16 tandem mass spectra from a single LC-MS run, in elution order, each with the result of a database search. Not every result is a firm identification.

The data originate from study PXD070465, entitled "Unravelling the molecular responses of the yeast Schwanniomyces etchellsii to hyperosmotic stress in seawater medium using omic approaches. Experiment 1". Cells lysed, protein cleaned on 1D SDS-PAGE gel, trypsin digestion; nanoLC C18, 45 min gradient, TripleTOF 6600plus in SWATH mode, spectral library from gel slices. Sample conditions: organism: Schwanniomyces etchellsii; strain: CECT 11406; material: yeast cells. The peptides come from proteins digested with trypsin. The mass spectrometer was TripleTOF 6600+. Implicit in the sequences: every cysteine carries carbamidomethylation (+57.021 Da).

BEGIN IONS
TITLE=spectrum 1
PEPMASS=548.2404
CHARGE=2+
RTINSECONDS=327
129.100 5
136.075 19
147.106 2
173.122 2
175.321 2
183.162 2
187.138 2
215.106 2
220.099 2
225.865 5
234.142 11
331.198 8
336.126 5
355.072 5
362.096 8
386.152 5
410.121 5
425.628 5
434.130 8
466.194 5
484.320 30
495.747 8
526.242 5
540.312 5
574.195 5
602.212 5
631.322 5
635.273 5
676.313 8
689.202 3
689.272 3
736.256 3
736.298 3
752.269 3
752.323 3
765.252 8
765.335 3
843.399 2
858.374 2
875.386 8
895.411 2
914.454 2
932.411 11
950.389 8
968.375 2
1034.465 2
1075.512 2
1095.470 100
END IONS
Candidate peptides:
- YGEDHYPSK (almost certain)
Labelled peaks:
m/z 234.142: y2
m/z 331.198: y3
m/z 631.322: y5
m/z 875.386: y7
m/z 932.411: y8
m/z 602.212: b5
m/z 858.374: y7-17
m/z 1095.470: p
m/z 136.075: Y immonium

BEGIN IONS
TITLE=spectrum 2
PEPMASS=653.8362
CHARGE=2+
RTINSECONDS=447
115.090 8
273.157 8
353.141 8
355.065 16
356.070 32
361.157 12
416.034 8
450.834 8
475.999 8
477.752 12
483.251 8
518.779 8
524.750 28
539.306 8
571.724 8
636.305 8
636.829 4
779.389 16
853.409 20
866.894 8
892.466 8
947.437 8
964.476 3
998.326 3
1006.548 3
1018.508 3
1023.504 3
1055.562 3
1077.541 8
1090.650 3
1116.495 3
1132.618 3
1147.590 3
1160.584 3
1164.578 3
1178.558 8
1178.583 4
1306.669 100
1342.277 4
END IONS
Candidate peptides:
- AASANIGPHGFHK (highly likely)
Labelled peaks:
m/z 779.389: y7
m/z 892.466: y8
m/z 1077.541: y10
m/z 1164.578: y11
m/z 1023.504: b11

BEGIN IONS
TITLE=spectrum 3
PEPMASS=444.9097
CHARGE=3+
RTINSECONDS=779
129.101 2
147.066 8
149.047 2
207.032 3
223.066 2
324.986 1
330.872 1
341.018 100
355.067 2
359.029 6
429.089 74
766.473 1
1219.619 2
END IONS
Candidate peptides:
- IKLGPNDGEYVK (about even)
Labelled peaks:
m/z 1219.619: y11
m/z 129.101: y1-18

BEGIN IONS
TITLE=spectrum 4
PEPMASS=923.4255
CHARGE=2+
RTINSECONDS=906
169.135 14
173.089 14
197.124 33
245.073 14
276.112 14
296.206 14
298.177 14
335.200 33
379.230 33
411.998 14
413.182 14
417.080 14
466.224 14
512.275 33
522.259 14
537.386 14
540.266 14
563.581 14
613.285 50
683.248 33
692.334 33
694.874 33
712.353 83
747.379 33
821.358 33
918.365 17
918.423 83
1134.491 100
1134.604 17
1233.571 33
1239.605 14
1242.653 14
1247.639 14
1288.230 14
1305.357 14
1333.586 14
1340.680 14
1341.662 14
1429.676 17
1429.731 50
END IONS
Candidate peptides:
- TAEDPVVSEPEPMETSK (highly likely)
Labelled peaks:
m/z 692.334: y6
m/z 821.358: y7
m/z 918.423: y8
m/z 1134.491: y10
m/z 1233.571: y11
m/z 1429.676: y13
m/z 613.285: b6
m/z 712.353: b7
m/z 512.275: internal-PVVSE

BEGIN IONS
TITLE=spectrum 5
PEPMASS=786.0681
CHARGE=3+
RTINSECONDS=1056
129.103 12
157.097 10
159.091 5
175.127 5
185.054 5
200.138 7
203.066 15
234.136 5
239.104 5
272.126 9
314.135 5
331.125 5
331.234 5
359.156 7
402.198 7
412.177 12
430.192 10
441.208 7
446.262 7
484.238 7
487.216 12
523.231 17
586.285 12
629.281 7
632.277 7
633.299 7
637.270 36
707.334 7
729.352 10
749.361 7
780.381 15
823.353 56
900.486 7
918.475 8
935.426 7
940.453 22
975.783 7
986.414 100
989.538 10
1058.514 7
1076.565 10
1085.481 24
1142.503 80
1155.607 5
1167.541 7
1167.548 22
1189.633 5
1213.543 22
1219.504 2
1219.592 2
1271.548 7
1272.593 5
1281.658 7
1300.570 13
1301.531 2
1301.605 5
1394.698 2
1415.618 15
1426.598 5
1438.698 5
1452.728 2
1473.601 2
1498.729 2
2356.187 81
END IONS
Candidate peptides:
- SDSWRPPINNLSASQKEDLAK (highly likely)
Labelled peaks:
m/z 331.234: y3
m/z 446.262: y4
m/z 918.475: y8
m/z 989.538: y9
m/z 1076.565: y10
m/z 1189.633: y11
m/z 203.066: b2
m/z 632.277: b5
m/z 1167.548: b10
m/z 1438.698: b13
m/z 129.103: y1-18
m/z 200.138: y2-18
m/z 900.486: y8-18
m/z 185.054: b2-18
m/z 780.381: p-17^3
m/z 2356.187: p
m/z 159.091: W immonium

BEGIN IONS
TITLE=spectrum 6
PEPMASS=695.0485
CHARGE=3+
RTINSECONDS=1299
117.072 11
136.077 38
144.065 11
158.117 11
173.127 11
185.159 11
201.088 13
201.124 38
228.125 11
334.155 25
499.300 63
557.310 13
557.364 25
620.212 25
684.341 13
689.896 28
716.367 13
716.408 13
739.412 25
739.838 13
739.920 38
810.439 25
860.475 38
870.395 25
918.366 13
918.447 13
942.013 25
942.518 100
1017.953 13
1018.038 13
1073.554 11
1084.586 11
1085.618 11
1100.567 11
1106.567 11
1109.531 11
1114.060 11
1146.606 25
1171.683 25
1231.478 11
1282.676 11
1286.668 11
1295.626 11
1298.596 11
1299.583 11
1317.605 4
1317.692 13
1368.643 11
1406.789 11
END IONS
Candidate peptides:
- SIYGNAVAQQLKPVDPNIR (highly likely)
Labelled peaks:
m/z 499.300: y4
m/z 810.439: y7
m/z 689.896: y12^2
m/z 860.475: y16^2
m/z 942.013: y17^2
m/z 201.124: b2
m/z 173.127: a2
m/z 136.077: Y immonium

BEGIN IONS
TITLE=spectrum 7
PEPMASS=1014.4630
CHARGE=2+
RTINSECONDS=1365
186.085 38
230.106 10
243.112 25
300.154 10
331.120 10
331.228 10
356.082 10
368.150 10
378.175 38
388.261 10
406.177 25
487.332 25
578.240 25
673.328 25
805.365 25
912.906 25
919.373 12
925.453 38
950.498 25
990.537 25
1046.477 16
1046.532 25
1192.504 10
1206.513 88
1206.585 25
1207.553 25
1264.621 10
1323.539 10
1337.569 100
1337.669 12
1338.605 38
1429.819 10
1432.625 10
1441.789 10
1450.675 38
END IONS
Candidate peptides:
- NAGYATLMCGDGTNDVGALK (highly likely)
Labelled peaks:
m/z 331.228: y3
m/z 388.261: y4
m/z 487.332: y5
m/z 1046.532: y11
m/z 1337.569: y13
m/z 1450.675: y14
m/z 186.085: b2
m/z 243.112: b3
m/z 406.177: b4
m/z 912.906: y18-18^2
m/z 673.328: b7-18
m/z 805.365: b8-17

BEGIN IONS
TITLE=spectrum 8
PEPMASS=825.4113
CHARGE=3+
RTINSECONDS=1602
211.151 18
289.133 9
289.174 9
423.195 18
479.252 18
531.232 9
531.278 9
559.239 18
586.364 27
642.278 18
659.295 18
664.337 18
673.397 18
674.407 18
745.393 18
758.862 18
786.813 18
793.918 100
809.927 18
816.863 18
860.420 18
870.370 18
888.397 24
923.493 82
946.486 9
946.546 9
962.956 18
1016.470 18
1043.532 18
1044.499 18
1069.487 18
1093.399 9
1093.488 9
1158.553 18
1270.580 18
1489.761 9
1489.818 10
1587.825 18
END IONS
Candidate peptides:
- VSADGEVTEPPNNQLSYSALLGGR (highly likely)
Labelled peaks:
m/z 586.364: y6
m/z 673.397: y7
m/z 923.493: y9
m/z 1489.761: y14
m/z 745.393: y14^2
m/z 793.918: y15^2
m/z 559.239: b6
m/z 888.397: b9
m/z 870.370: b9-18
m/z 423.195: internal-PPNN
m/z 664.337: internal-PPNNQL

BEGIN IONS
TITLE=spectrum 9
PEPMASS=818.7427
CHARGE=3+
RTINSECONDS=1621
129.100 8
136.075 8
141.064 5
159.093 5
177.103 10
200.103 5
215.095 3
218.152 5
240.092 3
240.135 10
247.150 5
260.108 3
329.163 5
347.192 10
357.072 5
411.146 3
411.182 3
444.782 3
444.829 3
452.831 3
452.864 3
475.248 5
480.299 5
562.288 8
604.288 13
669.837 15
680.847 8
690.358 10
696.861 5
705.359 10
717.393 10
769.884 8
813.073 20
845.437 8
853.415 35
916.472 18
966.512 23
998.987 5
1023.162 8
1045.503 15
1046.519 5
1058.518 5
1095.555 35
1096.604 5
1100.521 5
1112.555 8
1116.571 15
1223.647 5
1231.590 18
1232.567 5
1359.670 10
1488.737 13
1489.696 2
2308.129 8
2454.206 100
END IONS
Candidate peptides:
- RYELQYLEKDAEAQIEQEAK (almost certain)
Labelled peaks:
m/z 218.152: y2
m/z 347.192: y3
m/z 475.248: y4
m/z 604.288: y5
m/z 845.437: y7
m/z 916.472: y8
m/z 1045.503: y9
m/z 1116.571: y10
m/z 1231.590: y11
m/z 1359.670: y12
m/z 1488.737: y13
m/z 562.288: b4
m/z 690.358: b5
m/z 853.415: b6
m/z 966.512: b7
m/z 1095.555: b8
m/z 1223.647: b9
m/z 669.837: b10^2
m/z 705.359: b11^2
m/z 769.884: b12^2
m/z 2308.129: b19
m/z 813.073: p-17^3
m/z 2454.206: p
m/z 200.103: internal-AQ
m/z 136.075: Y immonium

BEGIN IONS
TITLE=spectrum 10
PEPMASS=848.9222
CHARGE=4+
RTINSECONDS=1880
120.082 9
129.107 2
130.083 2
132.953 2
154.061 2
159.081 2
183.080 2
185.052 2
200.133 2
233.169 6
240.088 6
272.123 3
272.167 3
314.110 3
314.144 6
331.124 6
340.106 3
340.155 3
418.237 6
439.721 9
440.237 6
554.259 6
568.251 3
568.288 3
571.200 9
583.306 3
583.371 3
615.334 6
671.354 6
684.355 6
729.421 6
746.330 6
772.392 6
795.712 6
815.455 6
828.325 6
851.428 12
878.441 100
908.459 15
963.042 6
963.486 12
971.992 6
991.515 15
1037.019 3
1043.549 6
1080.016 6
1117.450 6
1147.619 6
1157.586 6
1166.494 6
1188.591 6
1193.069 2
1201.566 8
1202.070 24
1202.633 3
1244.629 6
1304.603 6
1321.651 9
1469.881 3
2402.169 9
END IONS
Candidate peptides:
- KLNQMISDINKDVSDIQESNELPSEFGVSR (highly likely)
Labelled peaks:
m/z 418.237: y4
m/z 878.441: y8
m/z 439.721: y8^2
m/z 991.515: y9
m/z 1321.651: y12
m/z 615.334: b5
m/z 815.455: b7
m/z 1043.549: b9
m/z 1157.586: b10
m/z 851.428: b15^2
m/z 971.992: b17^2
m/z 1080.016: b19^2
m/z 2402.169: b21
m/z 1201.566: b21^2
m/z 1304.603: y12-17
m/z 963.486: b17-17^2
m/z 1193.069: b21-17^2
m/z 331.124: internal-ESN
m/z 120.082: F immonium

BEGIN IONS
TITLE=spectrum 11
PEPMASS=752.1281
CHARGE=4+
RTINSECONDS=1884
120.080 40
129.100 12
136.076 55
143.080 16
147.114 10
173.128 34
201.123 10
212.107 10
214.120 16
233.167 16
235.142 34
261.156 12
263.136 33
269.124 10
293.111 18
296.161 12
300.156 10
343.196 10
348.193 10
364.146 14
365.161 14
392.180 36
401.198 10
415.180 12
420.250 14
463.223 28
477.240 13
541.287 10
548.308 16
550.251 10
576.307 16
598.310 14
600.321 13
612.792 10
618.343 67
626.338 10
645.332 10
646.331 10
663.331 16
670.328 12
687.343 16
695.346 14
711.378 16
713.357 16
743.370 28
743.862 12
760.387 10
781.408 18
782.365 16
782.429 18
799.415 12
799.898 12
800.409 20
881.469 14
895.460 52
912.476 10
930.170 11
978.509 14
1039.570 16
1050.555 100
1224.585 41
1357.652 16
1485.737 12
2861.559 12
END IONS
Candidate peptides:
- FLSNNSDVHSLAAQLLADDVNYPTTTAK (highly likely)
Labelled peaks:
m/z 147.114: y1
m/z 420.250: y4
m/z 618.343: y6
m/z 781.408: y7
m/z 895.460: y8
m/z 1224.585: y11
m/z 612.792: y11^2
m/z 261.156: b2
m/z 348.193: b3
m/z 799.415: b15^2
m/z 201.123: y2-17
m/z 670.328: b13-17^2
m/z 233.167: a2
m/z 300.156: internal-LAD
m/z 463.223: internal-YPTT
m/z 120.080: F immonium
m/z 136.076: Y immonium

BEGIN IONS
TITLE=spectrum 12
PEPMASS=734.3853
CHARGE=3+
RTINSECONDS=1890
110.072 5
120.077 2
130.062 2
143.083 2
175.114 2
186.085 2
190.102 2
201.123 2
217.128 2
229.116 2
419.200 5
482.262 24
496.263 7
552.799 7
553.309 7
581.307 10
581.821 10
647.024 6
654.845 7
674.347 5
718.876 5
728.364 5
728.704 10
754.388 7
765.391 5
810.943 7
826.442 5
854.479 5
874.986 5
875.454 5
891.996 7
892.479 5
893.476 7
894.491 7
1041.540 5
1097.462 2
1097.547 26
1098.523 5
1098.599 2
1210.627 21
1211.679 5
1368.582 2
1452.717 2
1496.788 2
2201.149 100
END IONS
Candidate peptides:
- FDRPPQLHLGFQALQMFR (almost certain)
Labelled peaks:
m/z 765.391: y6
m/z 893.476: y7
m/z 1097.547: y9
m/z 1210.627: y10
m/z 674.347: y11^2
m/z 419.200: b3
m/z 496.263: b8^2
m/z 552.799: b9^2
m/z 581.307: b10^2
m/z 654.845: b11^2
m/z 718.876: b12^2
m/z 754.388: b13^2
m/z 810.943: b14^2
m/z 728.704: p-17^3
m/z 110.072: H immonium

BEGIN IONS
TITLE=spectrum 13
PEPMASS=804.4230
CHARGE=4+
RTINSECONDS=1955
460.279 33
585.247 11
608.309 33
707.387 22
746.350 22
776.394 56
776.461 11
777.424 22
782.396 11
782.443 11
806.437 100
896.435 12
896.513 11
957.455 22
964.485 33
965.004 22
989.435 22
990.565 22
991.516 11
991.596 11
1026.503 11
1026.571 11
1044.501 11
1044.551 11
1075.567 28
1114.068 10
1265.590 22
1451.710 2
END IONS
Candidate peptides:
- HLVGSNVVIAASGNINHDELVDALESSVNIK (about even)
Labelled peaks:
m/z 1075.567: y10
m/z 608.309: b6
m/z 707.387: b7
m/z 806.437: b8
m/z 460.279: b9^2
m/z 990.565: b10
m/z 964.485: b19^2

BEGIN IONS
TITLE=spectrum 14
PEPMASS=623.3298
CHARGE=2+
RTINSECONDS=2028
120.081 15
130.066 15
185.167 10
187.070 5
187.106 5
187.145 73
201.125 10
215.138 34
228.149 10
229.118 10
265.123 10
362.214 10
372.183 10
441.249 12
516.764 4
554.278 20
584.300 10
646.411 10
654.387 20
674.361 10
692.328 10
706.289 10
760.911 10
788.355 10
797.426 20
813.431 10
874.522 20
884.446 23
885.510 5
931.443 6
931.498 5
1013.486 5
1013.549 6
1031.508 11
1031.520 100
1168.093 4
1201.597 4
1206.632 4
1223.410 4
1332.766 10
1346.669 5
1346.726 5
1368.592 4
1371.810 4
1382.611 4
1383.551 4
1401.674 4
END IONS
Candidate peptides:
- TIFSNLEFFK (highly likely)
Labelled peaks:
m/z 441.249: y3
m/z 797.426: y6
m/z 884.446: y7
m/z 1031.520: y8
m/z 215.138: b2
m/z 362.214: b3
m/z 187.145: a2
m/z 120.081: F immonium

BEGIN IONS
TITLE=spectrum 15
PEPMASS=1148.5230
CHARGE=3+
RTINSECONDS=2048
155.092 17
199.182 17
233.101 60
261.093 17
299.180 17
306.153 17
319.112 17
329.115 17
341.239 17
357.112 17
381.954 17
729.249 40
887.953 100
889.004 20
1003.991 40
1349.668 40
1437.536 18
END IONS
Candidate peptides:
- EMGGADEGYDWLIMTPGVGLDDKGDGLGQQYR (about even)
Labelled peaks:
m/z 887.953: y17^2
m/z 1003.991: y19^2
m/z 261.093: b2
m/z 729.249: b8-18

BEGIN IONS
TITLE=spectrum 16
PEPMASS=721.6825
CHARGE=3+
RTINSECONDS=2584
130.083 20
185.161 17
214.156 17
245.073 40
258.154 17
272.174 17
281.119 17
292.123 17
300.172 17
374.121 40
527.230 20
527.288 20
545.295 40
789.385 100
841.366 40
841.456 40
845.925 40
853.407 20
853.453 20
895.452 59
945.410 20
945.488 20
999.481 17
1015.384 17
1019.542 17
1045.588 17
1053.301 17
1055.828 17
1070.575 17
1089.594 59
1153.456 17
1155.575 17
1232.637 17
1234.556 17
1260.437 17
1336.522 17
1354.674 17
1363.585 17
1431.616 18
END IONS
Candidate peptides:
- (+42.01)-SDEVIWQVINHQFCAFK (highly likely)
Labelled peaks:
m/z 789.385: y12^2
m/z 845.925: y13^2
m/z 895.452: y14^2
m/z 245.073: b2
m/z 374.121: b3
m/z 999.481: b8
m/z 527.230: internal-NHQF